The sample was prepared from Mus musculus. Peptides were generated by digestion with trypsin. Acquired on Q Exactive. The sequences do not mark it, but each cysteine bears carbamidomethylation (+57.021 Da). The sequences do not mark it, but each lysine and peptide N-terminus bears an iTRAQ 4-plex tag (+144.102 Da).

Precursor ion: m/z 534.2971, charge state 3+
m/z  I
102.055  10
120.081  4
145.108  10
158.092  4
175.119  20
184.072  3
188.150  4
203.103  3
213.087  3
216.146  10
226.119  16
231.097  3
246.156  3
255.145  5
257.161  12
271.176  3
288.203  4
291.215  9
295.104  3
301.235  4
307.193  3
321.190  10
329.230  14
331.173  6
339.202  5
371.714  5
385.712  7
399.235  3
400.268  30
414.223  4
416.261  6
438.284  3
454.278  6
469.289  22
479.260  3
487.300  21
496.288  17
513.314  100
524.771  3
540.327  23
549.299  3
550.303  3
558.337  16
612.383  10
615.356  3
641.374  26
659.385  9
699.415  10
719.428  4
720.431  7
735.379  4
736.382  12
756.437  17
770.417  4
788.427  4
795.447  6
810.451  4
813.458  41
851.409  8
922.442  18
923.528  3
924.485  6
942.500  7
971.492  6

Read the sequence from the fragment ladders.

The precursor is at m/z 534.2971, its charge is 3+, and its neutral mass is 1599.869 Da.

Take water plus a proton (19.018) as the start and read the y series from the C-terminus:
y1 175.119: +156.101 = R
y2 288.203: +113.084 = L/I
y3 416.261: +128.058 = Q
y4 513.314: +97.053 = P
y5 612.383: +99.069 = V
y6 699.415: +87.032 = S
y7 756.437: +57.022 = G
y8 813.458: +57.021 = G
y9 942.500: +129.042 = E
Remainder from the last y ion to MH+: 658.38 = a stretch of undetermined residues

b ladder, starting at 1.007 for a proton, read from the N-terminus:
b1 216.146: +215.139 = A with the terminal +144.10
b2 329.230: +113.084 = L/I
b3 400.268: +71.038 = A
b4 487.300: +87.032 = S
b5 558.337: +71.037 = A
b6 659.385: +101.048 = T
b7 788.427: +129.042 = E

Spectrum assigned to AIASATEGGSVPQIR (calc. 1599.870 Da). Telling L from I takes more than these masses.

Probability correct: 99%
Marked peaks:
175.119	y1
288.203	y2
416.261	y3
513.314	y4
257.161	y4++
612.383	y5
699.415	y6
756.437	y7
813.458	y8
942.500	y9
216.146	b1
329.230	b2
400.268	b3
487.300	b4
558.337	b5
659.385	b6
788.427	b7
158.092	y1-NH3
271.176	y2-NH3
399.235	y3-NH3
496.288	y4-NH3
795.447	y8-H2O
924.485	y9-H2O
469.289	b4-H2O
540.327	b5-H2O
641.374	b6-H2O
770.417	b7-H2O
971.492	b10-H2O
188.150	a1
301.235	a2
203.103	int. TE-CO
213.087	int. TE-H2O
226.119	int. PQ
231.097	int. TE
339.202	int. PQI
102.055	immonium E
145.108	intact tag